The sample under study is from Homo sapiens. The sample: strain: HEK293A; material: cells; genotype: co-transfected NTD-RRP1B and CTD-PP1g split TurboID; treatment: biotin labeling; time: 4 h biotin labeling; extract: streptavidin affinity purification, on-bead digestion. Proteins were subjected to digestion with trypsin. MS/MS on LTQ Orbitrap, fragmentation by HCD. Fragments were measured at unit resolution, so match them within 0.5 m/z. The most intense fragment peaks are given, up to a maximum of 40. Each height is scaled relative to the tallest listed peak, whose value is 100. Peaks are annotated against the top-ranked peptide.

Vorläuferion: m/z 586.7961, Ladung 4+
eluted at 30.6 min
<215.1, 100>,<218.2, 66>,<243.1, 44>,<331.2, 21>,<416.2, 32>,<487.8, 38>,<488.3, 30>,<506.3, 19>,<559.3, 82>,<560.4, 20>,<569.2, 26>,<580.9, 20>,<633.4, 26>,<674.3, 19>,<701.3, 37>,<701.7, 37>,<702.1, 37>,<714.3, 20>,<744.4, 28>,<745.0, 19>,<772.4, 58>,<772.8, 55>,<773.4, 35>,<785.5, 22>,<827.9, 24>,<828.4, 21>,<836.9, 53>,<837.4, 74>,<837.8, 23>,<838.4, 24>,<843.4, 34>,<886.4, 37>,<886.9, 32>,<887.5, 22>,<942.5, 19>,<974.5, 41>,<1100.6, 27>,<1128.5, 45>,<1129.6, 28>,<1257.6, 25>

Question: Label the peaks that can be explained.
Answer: 215.1 a2, 218.2 y2, 243.1 b2, 331.2 y3, 487.8 y8(2+), 559.3 y5, 560.4 y5 M+1, 580.9 y10(2+), 674.3 y6, 701.7 y19(3+), 837.4 y7, 942.5 b17(2+), 974.5 y8

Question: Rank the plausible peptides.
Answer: IETGVRQGDEVSVHYDPMIAK
Probability: 99%
Close rivals: none found

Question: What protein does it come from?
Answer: Methylcrotonoyl-CoA carboxylase subunit alpha, mitochondrial (MCCC1, Q96RQ3), residues 416 to 436.

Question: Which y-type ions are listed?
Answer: y2, y3, y5, y6, y7, y8, y10 and y19.

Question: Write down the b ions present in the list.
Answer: b2 and b17.

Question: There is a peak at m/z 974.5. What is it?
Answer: The ion at m/z 974.5 is y8, corresponding to the last 8 residues (HYDPMIAK), charge 1+.